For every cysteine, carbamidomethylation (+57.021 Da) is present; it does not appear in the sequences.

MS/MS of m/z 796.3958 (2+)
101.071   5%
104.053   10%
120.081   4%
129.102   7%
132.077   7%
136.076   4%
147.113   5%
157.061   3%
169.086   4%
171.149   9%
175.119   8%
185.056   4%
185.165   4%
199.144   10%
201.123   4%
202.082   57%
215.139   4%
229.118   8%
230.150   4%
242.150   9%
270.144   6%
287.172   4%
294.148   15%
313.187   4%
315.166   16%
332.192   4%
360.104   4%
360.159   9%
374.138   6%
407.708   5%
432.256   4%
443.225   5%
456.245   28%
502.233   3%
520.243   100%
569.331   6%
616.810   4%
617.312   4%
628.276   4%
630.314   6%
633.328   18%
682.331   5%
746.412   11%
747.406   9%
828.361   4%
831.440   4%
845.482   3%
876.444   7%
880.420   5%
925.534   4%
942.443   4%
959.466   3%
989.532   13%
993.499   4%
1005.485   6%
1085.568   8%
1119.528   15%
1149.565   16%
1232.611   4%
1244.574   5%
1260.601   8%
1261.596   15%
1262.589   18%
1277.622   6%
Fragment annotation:
y1 +K 147.113
y2 +M(+15.99) 294.148
y4 +PE 520.243
y5 +L 633.328
y6 +L 746.412
y7 +V 845.482
y9 +GS 989.532
y10 +C 1149.565
y11 +Q 1277.622
b2 +SN 202.082
b3 +I 315.166
b4 +Q 443.225
b9 959.466
y1-H2O 129.102
y2-CH4SO 230.150
y4-CH4SO 456.245
y4-H2O 502.233
y5-CH4SO 569.331
y9-CH4SO 925.534
y10-CH4SO 1085.568
y11-NH3 1260.601
y11-H2O++ 630.314
b2-NH3 185.056
b8-H2O 828.361
b9-NH3 942.443
a3 287.172
int(IQ) 242.150
int(PEM(+15.99)) 374.138
Q immonium 101.071
M immonium 104.053
Proposed peptides:
  SNIQCGSVLLPEM(+15.99)K (confident, 99%)
Modifications: oxidation on M13 | Formula: C66H114N18O23S2 | Calculated mass: 1590.7746 Da | Precursor error: +1.6 ppm | Cleavages seen: 10 of 13 | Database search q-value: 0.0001 | Neutral mass: 1590.777 Da | Residues whose order the peaks leave open: S1-N2, G6-S7, P11-E12

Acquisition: Digest: trypsin. Instrument: Orbitrap Exploris 480; fragmentation: HCD.